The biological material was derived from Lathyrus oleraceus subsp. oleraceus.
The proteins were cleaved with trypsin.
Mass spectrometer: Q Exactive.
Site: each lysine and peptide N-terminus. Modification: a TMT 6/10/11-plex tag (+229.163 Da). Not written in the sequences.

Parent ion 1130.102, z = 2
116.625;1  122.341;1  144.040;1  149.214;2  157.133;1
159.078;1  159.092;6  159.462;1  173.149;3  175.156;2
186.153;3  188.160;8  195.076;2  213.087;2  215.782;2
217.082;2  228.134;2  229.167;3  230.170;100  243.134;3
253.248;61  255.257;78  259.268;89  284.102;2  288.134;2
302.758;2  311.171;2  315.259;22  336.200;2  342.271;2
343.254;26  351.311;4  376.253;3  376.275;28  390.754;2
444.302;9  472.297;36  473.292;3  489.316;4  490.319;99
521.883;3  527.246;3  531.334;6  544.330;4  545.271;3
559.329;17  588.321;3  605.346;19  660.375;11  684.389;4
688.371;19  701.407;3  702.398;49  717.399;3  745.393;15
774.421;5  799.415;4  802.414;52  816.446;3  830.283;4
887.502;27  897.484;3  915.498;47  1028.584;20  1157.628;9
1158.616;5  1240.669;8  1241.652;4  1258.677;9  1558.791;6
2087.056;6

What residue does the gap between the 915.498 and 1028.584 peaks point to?
The difference is 113.086, which corresponds to leucine or isoleucine (L/I), residue mass 113.084.

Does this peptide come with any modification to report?
The answer is no.

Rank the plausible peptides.
IESEGGLIETWNPNNK [0.99]

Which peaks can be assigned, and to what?
376.28: y1, 490.32: y2, 343.25: b1, 472.30: b2, 559.33: b3, 688.37: b4, 745.39: b5, 802.41: b6, 915.50: b7, 1028.58: b8, 1157.63: b9, 1258.68: b10, 1558.79: b12, 473.29: y2-NH3, 684.39: y4-NH3, 897.48: b7-H2O, 1240.67: b10-H2O, 315.26: a1, 444.30: a2, 531.33: a3, 660.38: a4, 717.40: a5, 774.42: a6, 887.50: a7, 217.08: internal ES, 228.13: internal GGL, 243.13: internal IE, 288.13: internal TW, 159.09: W immonium, 230.17: intact tag

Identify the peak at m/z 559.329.
m/z 559.329: b3, the first 3 residues (IES), charge 1+.

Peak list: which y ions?
y1 and y2.